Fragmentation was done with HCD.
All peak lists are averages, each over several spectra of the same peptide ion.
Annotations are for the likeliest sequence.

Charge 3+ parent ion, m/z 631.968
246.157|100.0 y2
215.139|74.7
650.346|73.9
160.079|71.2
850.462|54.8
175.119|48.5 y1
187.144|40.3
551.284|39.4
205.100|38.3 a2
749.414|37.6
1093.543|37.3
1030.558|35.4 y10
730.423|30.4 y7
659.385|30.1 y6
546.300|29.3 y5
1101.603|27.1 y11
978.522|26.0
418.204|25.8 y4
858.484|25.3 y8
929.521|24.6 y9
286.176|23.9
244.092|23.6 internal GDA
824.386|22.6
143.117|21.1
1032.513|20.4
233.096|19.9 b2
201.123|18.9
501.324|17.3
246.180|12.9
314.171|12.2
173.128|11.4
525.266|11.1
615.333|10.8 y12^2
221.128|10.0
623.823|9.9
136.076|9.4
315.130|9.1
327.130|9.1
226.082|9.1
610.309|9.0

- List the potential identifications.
  MTSCNQQATAQALKGDAR (firm)